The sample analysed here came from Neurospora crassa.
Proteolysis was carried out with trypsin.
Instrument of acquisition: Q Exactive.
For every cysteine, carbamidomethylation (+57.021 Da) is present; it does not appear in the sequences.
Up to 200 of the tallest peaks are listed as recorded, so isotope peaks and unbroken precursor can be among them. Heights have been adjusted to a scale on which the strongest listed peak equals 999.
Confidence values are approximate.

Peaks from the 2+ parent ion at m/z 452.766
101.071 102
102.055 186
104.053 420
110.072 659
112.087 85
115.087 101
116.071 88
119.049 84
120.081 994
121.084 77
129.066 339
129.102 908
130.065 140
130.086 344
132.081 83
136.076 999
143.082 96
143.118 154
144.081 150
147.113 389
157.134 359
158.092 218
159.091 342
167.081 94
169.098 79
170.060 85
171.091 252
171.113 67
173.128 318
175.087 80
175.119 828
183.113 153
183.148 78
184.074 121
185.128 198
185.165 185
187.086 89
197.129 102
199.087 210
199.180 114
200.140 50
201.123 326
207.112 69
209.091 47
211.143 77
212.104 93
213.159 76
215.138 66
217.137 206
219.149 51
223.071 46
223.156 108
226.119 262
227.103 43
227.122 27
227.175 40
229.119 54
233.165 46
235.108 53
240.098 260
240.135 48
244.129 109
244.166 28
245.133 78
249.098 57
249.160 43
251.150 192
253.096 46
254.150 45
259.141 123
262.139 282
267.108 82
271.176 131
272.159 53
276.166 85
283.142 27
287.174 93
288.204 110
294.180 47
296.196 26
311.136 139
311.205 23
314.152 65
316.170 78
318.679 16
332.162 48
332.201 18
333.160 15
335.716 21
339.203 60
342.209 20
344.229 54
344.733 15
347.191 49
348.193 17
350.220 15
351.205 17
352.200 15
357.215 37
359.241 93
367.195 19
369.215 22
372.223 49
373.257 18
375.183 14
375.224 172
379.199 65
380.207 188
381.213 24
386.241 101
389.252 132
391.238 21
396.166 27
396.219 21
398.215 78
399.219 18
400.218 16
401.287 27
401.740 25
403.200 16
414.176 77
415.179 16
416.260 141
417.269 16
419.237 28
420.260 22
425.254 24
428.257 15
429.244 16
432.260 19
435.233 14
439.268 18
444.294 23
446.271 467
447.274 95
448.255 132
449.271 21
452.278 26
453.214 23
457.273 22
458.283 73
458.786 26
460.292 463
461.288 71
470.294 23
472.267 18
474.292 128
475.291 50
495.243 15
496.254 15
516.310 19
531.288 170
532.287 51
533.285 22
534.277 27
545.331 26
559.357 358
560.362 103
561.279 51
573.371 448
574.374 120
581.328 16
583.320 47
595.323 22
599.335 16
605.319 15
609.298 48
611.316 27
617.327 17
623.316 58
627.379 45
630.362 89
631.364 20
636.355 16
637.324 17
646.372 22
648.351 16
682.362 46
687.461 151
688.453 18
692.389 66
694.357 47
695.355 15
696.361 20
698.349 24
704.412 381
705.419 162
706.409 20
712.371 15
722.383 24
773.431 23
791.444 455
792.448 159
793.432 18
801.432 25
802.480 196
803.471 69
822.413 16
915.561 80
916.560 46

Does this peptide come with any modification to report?
Negative.

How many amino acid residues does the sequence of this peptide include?
The peptide is 8 residues long.

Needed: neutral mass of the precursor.
Subtract 1.00728 from the m/z and multiply the result by 2: 903.517 Da.

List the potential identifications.
  LSMLALTR (prob. 99%)

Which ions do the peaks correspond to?
175.119: y1 +R
276.166: y2 +T
389.252: y3 +L
460.292: y4 +A
573.371: y5 +L
704.412: y6 +M
791.444: y7 +S
201.123: b2 +LS
332.162: b3 +M
158.092: y1-NH3
259.141: y2-NH3
372.223: y3-NH3
773.431: y7-H2O
183.113: b2-H2O
314.152: b3-H2O
173.128: a2
316.170: int(MLA)
403.200: int(SMLA)
104.053: imm M
112.087: imm R-NH3
574.374: y5 13C
705.419: y6 13C
792.448: y7 13C

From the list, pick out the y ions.
y1, y2, y3, y4, y5, y6 and y7.

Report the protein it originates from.
Nucleoporin-9 (nup-9, V5IRD3), residues 947 to 954.